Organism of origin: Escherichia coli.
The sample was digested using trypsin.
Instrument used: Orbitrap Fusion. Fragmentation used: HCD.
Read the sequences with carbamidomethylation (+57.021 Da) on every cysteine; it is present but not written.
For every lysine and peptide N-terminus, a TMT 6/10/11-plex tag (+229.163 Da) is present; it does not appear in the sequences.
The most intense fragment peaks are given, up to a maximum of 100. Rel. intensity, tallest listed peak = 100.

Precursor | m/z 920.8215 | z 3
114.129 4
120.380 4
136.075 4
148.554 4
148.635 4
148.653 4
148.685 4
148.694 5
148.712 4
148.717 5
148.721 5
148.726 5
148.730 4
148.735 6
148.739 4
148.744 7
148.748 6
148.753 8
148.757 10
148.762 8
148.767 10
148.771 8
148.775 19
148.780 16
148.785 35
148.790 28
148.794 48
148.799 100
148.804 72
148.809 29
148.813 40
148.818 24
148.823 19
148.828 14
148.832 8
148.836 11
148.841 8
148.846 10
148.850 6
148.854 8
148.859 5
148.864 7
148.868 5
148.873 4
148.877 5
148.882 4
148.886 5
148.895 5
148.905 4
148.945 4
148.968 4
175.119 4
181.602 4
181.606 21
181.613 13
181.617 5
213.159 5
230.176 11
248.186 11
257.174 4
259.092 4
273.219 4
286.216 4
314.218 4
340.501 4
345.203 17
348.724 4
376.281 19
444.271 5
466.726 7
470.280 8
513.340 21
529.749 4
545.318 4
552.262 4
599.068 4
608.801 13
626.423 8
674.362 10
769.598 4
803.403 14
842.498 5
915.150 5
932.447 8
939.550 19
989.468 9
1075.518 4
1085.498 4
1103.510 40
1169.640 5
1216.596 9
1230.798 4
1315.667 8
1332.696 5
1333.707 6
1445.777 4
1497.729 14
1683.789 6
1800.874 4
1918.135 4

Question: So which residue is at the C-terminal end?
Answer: Lysine [K].

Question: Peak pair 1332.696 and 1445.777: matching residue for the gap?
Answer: Taking the difference yields 113.081, in agreement with leucine or isoleucine (L/I), residue mass 113.084.

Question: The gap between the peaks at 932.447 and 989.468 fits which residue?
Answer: The gap is 57.021, which matches glycine (G), residue mass 57.021.

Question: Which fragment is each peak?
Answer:
  376.28 y1 +K
  513.34 y2 +H
  257.17 y2++
  626.42 y3 +L
  842.50 y5 +TD
  939.55 y6 +P
  470.28 y6++
  1169.64 y8 +TE
  1332.70 y9 +Y
  1445.78 y10 +I
  345.20 b1 +D
  444.27 b2 +V
  545.32 b3 +T
  674.36 b4 +E
  803.40 b5 +E
  932.45 b6 +E
  989.47 b7 +G
  1103.51 b8 +N
  1216.60 b9 +I
  1315.67 b10 +V
  1085.50 b8-H2O
  1075.52 a8
  915.15 prec-NH3+++
  136.08 immonium Y
  1333.71 y9 isotope

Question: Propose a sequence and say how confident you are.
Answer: DVTEEEGNIVIYTEPTDLHK
Estimated probability: 0.99
Also possible: -

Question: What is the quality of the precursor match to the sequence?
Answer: Error +5.6 ppm vs. calculated m/z 920.8163.